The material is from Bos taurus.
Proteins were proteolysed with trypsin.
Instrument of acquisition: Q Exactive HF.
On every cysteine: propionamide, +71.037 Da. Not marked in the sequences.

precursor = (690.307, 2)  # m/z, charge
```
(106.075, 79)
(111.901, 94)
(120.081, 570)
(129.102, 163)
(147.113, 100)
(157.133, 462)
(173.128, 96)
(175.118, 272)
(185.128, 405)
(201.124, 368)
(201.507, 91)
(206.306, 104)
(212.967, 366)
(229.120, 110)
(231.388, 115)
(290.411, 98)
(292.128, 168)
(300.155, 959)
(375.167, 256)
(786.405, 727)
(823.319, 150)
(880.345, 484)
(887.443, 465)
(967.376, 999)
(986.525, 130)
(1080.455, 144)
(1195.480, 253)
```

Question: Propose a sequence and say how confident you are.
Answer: ALDISGSDDEMAR - near certain, 99%

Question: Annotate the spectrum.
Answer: 157.133: a2, 173.128: IS-CO internal, 175.118: y1, 185.128: b2, 201.124: IS internal, 300.155: b3, 823.319: y7, 880.345: y8, 967.376: y9, 1080.455: y10, 1195.480: y11

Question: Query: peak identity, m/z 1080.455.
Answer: Identity of m/z 1080.455: y10 - the last 10 residues (ISGSDDEMAR), charge 1+.